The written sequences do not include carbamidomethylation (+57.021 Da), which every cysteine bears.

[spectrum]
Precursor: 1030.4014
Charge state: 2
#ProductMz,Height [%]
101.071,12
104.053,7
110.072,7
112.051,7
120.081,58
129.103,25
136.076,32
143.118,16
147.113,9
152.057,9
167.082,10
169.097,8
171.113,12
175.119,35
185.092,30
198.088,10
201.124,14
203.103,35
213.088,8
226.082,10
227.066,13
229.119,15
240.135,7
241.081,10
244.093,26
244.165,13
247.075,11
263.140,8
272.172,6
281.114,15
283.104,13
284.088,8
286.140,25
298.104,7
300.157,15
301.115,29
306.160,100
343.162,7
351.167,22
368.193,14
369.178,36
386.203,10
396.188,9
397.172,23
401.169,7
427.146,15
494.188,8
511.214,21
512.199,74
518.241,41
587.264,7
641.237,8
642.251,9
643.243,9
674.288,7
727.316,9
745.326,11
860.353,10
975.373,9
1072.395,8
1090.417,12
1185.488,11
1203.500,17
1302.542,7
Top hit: QDGIDMVLDDDASS[Phospho]PDMR
Chance of being right: 95%
Chemical formula: C78H127N22O37PS2 | Precursor error: -1.4 ppm | Intensity explained: 58% | Cleavages seen: 5 of 17
Assignments: y2 = 306.160, b5-NH3 = 512.199, y4 = 518.241, y1 = 175.119, internal PD-CO = 185.092, b3 = 301.115, b2 = 244.093, internal DGI = 286.140, b4-NH3 = 397.172, b5-H2O = 511.214, y11-H3PO4 = 1203.500, internal GI-CO = 143.118, internal ID = 229.119, internal ID-CO = 201.124, b3-H2O = 283.104, b2-NH3 = 227.066, internal GI = 171.113, y10-H3PO4 = 1090.417, a1 = 101.071, internal DM = 247.075, y7-H3PO4 = 745.326, y8-H3PO4 = 860.353, b2-H2O = 226.082, b4-H2O = 396.188, b6-NH3 = 643.243, b6-H2O = 642.251, internal PD = 213.088, b3-NH3 = 284.088, y6-H3PO4 = 674.288, y5-H3PO4 = 587.264, M immonium = 104.053, internal DGID = 401.169

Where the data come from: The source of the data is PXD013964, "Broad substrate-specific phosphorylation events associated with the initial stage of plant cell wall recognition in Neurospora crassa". The sample derives from Neurospora crassa. The instrument was Q Exactive.